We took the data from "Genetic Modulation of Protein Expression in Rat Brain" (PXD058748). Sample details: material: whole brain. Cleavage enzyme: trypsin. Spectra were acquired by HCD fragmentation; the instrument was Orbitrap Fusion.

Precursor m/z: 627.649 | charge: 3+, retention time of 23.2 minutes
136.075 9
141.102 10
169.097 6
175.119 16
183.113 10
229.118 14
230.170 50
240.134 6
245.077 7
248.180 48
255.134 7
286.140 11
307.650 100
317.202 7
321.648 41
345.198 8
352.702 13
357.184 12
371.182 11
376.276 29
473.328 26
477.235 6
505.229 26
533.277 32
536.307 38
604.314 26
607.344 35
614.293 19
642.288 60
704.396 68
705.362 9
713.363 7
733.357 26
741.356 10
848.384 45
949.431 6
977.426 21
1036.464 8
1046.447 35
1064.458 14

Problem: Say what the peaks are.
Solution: 376.276 [y1 +K(+229.16)], 536.307 [y2 +C(+57.02)], 607.344 [y3 +A], 704.396 [y4 +P], 352.702 [y4(2+)], 317.202 [b1 +(+229.16)-S], 533.277 [b3 +SE], 604.314 [b4 +A], 733.357 [b5 +E], 848.384 [b6 +D], 977.426 [b7 +E], 1064.458 [b8 +S], 1046.447 [b8-H2O], 705.362 [a5], 949.431 [a7], 1036.464 [a8], 141.102 [int. PA-CO], 169.097 [int. PA], 245.077 [int. ED], 230.170 [cleaved tag]

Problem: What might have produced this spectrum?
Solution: {"(+229.16)-SSEAEDESLPAC(+57.02)K(+229.16)": "high, 99%"}

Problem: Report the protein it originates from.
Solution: Ribonuclease P/MRP subunit p30 (Rpp30, A0A8I6AG83), residues 285 to 297.

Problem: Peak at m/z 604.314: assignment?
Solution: Ion b4 is the peak at m/z 604.314: the first 4 residues (SSEA), charge 1+.

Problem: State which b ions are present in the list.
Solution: b1, b3, b4, b5, b6, b7 and b8.